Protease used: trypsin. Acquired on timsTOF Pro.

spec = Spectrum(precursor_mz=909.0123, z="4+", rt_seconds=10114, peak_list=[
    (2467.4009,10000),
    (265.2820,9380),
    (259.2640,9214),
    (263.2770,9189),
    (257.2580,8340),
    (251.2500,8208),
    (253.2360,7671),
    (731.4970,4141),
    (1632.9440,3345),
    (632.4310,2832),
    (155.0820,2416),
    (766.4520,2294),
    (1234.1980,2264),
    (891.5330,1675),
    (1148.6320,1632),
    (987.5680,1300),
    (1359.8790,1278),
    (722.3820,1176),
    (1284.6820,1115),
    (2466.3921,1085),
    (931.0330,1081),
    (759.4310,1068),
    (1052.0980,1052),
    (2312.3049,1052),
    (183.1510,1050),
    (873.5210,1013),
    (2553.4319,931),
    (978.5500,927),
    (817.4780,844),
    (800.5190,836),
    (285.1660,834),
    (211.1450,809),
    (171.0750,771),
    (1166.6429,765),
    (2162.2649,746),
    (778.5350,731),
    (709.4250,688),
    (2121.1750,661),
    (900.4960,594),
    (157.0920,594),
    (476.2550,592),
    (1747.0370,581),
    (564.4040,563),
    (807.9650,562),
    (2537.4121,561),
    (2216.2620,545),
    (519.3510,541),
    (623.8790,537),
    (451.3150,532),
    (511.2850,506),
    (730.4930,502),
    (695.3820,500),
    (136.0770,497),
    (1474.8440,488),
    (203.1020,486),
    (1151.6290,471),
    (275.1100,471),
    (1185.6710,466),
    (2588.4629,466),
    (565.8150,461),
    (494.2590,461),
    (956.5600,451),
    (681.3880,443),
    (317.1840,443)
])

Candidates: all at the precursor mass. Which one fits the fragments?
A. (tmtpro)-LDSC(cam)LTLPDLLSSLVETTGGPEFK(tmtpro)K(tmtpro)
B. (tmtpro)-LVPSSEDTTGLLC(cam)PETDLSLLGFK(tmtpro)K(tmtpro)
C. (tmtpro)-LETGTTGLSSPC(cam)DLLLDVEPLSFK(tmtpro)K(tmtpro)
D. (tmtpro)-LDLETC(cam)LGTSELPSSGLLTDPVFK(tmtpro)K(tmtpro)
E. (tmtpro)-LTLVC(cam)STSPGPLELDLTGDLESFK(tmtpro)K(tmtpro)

E

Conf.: 0.99
Ions assigned: y(17) 2467.40, b(4) 731.50, y(9) 1632.94, b(3) 632.43, y(8)++ 766.45, y(17)++ 1234.20, b(5) 891.53, b(8)-H2O 1148.63, y(12)++ 987.57, y(11)++ 931.03, y(13)++ 1052.10, y(10)++ 873.52, b(6) 978.55, b(8) 1166.64, y(9)-H2O++ 807.97, y(18)-NH3 2537.41, y(14) 2216.26, b(2) 519.35, y(5)++ 623.88, y(1) 451.32, y(16)++ 1185.67, int. PGPLE 494.26